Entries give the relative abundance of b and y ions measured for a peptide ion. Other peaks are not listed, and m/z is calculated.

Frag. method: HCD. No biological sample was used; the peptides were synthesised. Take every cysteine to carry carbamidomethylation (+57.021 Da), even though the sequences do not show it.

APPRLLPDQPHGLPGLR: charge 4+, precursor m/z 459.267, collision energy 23
[169.10,6] [b2]
[324.71,7] [b6++]
[375.22,1] [y7++]
[396.22,5] [y11+++]
[423.75,2] [y8++]
[487.78,2] [y9++]
[545.29,1] [y10++]
[555.99,100] [y15+++]
[588.34,24] [y16+++]
[593.82,23] [y11++]
[612.38,2] [y6]
[648.42,2] [b6]
[846.49,1] [y8]

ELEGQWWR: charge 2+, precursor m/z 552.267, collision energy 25
[175.12,26] [y1]
[243.13,25] [b2]
[338.17,3] [y4++]
[361.20,67] [y2]
[372.18,4] [b3]
[431.20,8] [y6++]
[487.75,7] [y7++]
[547.28,90] [y3]
[557.26,1] [b5]
[675.34,19] [y4]
[732.36,100] [y5]
[743.34,2] [b6]
[861.40,85] [y6]
[974.48,1] [y7]

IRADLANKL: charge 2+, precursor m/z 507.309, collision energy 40
[132.10,3] [y1]
[228.63,2] [b4++]
[260.20,14] [y2]
[270.19,7] [b2]
[341.23,3] [b3]
[374.24,2] [y3]
[445.28,1] [y4]
[450.77,10] [y8++]
[456.26,100] [b4]
[569.34,65] [b5]
[640.38,60] [b6]
[754.42,52] [b7]
[882.52,5] [b8]
[900.53,2] [y8]

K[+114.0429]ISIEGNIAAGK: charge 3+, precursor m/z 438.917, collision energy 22
[147.11,14] [y1]
[204.13,17] [y2]
[230.15,8] [y5++]
[275.17,32] [y3]
[287.17,4] [y6++]
[315.68,5] [y7++]
[343.20,8] [b5++]
[346.21,100] [y4]
[356.23,19] [b2]
[380.20,5] [y8++]
[428.73,12] [b7++]
[436.75,4] [y9++]
[443.26,50] [b3]
[459.29,32] [y5]
[485.27,5] [b8++]
[556.35,53] [b4]
[573.34,19] [y6]
[630.36,72] [y7]
[685.39,21] [b5]
[759.40,39] [y8]
[856.45,58] [b7]

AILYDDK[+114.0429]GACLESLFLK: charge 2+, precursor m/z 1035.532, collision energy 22
[147.11,5] [y1]
[185.13,12] [b2]
[260.20,12] [y2]
[298.21,34] [b3]
[407.27,23] [y3]
[461.28,6] [b4]
[520.35,6] [y4]
[576.30,10] [b5]
[607.38,15] [y5]
[691.33,9] [b6]
[736.42,9] [y6]
[805.40,15] [y13++]
[849.51,7] [y7]
[886.93,86] [y14++]
[905.94,10] [b15++]
[933.47,30] [b7]
[943.47,100] [y15++]
[962.48,17] [b16++]
[990.49,13] [b8]
[1009.54,29] [y8]
[1061.53,19] [b9]
[1080.58,12] [y9]
[1137.60,58] [y10]
[1379.74,14] [y11]
[1463.68,11] [b12]
[1494.76,14] [y12]
[1609.79,22] [y13]
[1663.80,10] [b14]
[1772.85,10] [y14]
[1810.87,6] [b15]

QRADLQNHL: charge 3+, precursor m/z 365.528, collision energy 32
[132.10,8] [y1]
[236.12,5] [b4++]
[269.16,42] [y2]
[285.17,6] [b2]
[356.20,11] [b3]
[383.20,18] [y3]
[471.23,100] [b4]
[511.26,6] [y4]
[584.32,17] [b5]
[624.35,5] [y5]
[712.37,4] [b6]

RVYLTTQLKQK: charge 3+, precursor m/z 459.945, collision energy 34
[147.11,13] [y1]
[256.18,17] [b2]
[258.68,3] [y4++]
[275.17,20] [y2]
[317.19,3] [b5++]
[373.23,6] [y6++]
[403.27,25] [y3]
[419.24,100] [b3]
[423.76,3] [y7++]
[480.30,3] [y8++]
[516.35,33] [y4]
[532.32,96] [b4]
[611.36,2] [y10++]
[616.36,19] [b10++]
[633.37,36] [b5]
[644.41,18] [y5]
[734.42,15] [b6]
[745.46,25] [y6]
[846.50,10] [y7]
[862.48,14] [b7]
[975.56,7] [b8]
[1103.66,2] [b9]

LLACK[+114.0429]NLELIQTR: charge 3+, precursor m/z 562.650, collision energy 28
[175.12,6] [y1]
[202.62,1] [y3++]
[227.18,47] [b2]
[259.16,5] [y4++]
[276.17,13] [y2]
[298.21,7] [b3]
[315.70,4] [y5++]
[404.23,56] [y3]
[407.72,5] [b6++]
[458.24,5] [b4]
[464.26,6] [b7++]
[517.31,66] [y4]
[528.78,8] [b8++]
[585.32,5] [b9++]
[614.85,14] [y9++]
[630.39,89] [y5]
[694.87,26] [y10++]
[700.38,4] [b5]
[730.39,100] [y11++]
[759.44,60] [y6]
[786.93,24] [y12++]
[814.42,11] [b6]
[872.52,11] [y7]
[927.51,6] [b7]
[986.56,14] [y8]
[1056.55,16] [b8]
[1169.63,6] [b9]
[1228.70,5] [y9]

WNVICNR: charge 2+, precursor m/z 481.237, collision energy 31
[175.12,15] [y1]
[289.16,8] [y2]
[301.13,36] [b2]
[400.20,8] [b3]
[449.19,63] [y3]
[562.28,100] [y4]
[661.35,95] [y5]
[775.39,96] [y6]

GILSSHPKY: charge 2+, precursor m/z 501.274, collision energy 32
[171.11,35] [b2]
[182.08,12] [y1]
[284.20,7] [b3]
[310.18,7] [y2]
[316.16,3] [y5++]
[359.68,4] [y6++]
[407.23,61] [y3]
[416.22,19] [y7++]
[472.76,2] [y8++]
[544.29,9] [y4]
[595.32,3] [b6]
[631.32,15] [y5]
[718.35,77] [y6]
[831.44,100] [y7]

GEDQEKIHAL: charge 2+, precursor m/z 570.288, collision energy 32
[132.10,19] [y1]
[187.07,80] [b2]
[203.14,47] [y2]
[302.10,28] [b3]
[340.20,78] [y3]
[419.74,10] [y7++]
[430.16,9] [b4]
[453.28,24] [y4]
[469.22,100] [b8++]
[477.26,47] [y8++]
[504.74,35] [b9++]
[541.78,10] [y9++]
[559.20,17] [b5]
[581.38,35] [y5]
[687.29,11] [b6]
[710.42,40] [y6]
[800.38,59] [b7]
[838.48,13] [y7]
[937.44,21] [b8]
[953.51,39] [y8]
[1008.47,3] [b9]

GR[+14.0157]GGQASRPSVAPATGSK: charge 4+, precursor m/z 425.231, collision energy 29
[147.11,3] [y1]
[234.14,4] [y2]
[280.66,46] [y6++]
[291.17,9] [y3]
[316.17,2] [y7++]
[342.19,4] [b4]
[392.21,26] [y4]
[392.71,7] [b8++]
[463.25,24] [y5]
[470.25,2] [b5]
[484.75,57] [b10++]
[534.29,100] [b11++]
[535.80,4] [y11++]
[560.30,64] [y6]
[569.81,89] [b12++]
[579.32,5] [y12++]
[614.84,10] [y13++]
[631.34,5] [y7]
[653.85,3] [b14++]
[707.38,2] [y15++]

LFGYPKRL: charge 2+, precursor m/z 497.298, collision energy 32
[132.10,5] [y1]
[257.18,7] [y4++]
[261.16,15] [b2]
[288.20,2] [y2]
[318.18,17] [b3]
[338.71,5] [y5++]
[367.22,9] [y6++]
[416.30,2] [y3]
[431.75,2] [b7++]
[440.76,36] [y7++]
[513.35,58] [y4]
[676.41,9] [y5]
[733.44,100] [y6]
[880.50,29] [y7]

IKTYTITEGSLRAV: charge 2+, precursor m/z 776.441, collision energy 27
[189.12,2] [y2]
[242.19,61] [b2]
[343.23,21] [b3]
[345.22,4] [y3]
[458.31,3] [y4]
[506.30,7] [b4]
[545.34,4] [y5]
[602.36,29] [y6]
[607.34,11] [b5]
[682.38,19] [b12++]
[717.90,12] [b13++]
[719.90,47] [y13++]
[731.40,18] [y7]
[821.48,5] [b7]
[832.45,64] [y8]
[945.54,34] [y9]
[950.52,7] [b8]
[1046.58,53] [y10]
[1209.65,40] [y11]
[1310.70,100] [y12]